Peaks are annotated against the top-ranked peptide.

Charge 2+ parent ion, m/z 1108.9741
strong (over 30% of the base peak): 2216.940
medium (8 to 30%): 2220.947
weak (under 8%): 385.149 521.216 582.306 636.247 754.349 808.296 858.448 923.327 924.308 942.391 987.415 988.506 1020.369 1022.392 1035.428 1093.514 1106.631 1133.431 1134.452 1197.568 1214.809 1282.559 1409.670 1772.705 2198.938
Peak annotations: 521.216 -> y4, 582.306 -> b5, 636.247 -> y5, 754.349 -> b7, 808.296 -> y7, 923.327 -> y8, 1020.369 -> y9, 1035.428 -> y19²⁺, 1133.431 -> y10, 1197.568 -> b11, 1409.670 -> b13, 1772.705 -> y16, 2216.940 -> precursor
ID: FPSLHGDC(cam)VALPN(deam)GDDGEC(cam)R
Reliability: 99%
Modified residues: carbamidomethylation on C8, deamidation on N13 and carbamidomethylation on C19; Molecular formula: C91H137N27O34S2; Error: +3.3 ppm; Intensity explained: 77%; Bonds covered: 10 of 19; Species: Mus musculus; Residues the ladder does not order: P2-L4, G6-D7, C8-A10, G14-D15, G17-R20

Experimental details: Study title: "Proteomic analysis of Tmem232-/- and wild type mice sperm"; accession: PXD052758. Organism of origin: Mus musculus. Sample details: material: sperm from caudal epididymis; time: 8 weeks old; multiplexed genotypes: Tmem232 knockout and wild type. Proteins were proteolysed with trypsin. What were the spectra measured on? timsTOF Pro. The software merged each recognised isotope cluster into one peak at charge 1.